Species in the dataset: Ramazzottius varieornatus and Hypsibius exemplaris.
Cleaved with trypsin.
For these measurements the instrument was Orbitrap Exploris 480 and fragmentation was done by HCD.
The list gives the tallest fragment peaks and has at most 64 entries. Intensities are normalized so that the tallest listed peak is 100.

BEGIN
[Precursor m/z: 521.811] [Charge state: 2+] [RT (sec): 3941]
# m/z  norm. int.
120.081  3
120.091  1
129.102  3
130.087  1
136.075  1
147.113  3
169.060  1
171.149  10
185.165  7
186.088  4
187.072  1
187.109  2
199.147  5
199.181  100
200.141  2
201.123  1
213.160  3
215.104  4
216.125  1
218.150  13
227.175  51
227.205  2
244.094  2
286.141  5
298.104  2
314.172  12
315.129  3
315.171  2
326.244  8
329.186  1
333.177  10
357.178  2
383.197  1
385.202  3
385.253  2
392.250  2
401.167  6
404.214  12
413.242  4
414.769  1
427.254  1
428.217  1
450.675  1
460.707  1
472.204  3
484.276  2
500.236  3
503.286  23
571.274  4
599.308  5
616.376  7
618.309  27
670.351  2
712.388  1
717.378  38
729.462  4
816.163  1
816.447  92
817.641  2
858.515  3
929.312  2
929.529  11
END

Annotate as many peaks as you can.
147.113 y1 +K
218.150 y2 +A
333.177 y3 +D
404.214 y4 +A
503.286 y5 +V
618.309 y6 +D
717.378 y7 +V
816.447 y8 +V
929.529 y9 +I
227.175 b2 +II
326.244 b3 +V
129.102 y1-18
130.087 y1-17
200.141 y2-18
201.123 y2-17
199.181 a2
185.165 internal IV-28
187.072 internal AD
187.109 internal VD-28
213.160 internal IV
215.104 internal VD
286.141 internal DVA
314.172 internal VVD
357.178 internal VADA
401.167 internal DVAD
413.242 internal VVDV
427.254 internal IVVD

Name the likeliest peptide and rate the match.
1. IIVVDVADAK 0.99

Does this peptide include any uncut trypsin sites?
The peptide contains none.

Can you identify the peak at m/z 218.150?
The peak at m/z 218.150 is assigned to y2, which represents the last 2 residues (AK), charge 1+.

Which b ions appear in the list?
b2 and b3.